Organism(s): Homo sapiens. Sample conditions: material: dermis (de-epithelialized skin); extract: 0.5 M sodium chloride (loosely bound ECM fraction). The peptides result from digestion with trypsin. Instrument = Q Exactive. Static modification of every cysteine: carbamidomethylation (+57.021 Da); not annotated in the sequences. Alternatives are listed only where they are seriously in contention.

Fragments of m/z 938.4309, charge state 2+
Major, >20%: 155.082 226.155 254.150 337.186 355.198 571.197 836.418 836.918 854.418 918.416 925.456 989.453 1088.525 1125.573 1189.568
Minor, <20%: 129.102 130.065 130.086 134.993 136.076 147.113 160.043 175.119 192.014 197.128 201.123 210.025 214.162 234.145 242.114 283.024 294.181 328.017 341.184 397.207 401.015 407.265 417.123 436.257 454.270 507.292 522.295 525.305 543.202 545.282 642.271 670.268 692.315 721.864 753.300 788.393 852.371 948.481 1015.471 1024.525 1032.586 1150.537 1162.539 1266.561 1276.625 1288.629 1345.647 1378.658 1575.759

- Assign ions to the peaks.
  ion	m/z
y1	175.119
y4	545.282
y5	692.315
y7	918.416
y8	989.453
y9	1088.525
y10	1189.568
y11	1288.629
y12	1345.647
y13 2+	721.864
y7-CH4SO	854.418
y8-CH4SO	925.456
y9-CH4SO	1024.525
y10-CH4SO	1125.573
int. SPG	242.114
int. PGV	254.150
int. SPGV	341.184
int. PGVT	355.198
int. VAPE	397.207
int. PGVTVA	525.305

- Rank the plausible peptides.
  CWSPGVTVAPEM(ox)CPIR
How sure: 99%

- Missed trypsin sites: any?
  No, none.

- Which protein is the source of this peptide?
  Fibrillin-1 (FBN1, P35555), residues 365 to 380.

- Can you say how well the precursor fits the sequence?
  theoretical_mz=938.4311; error=-0.3 ppm.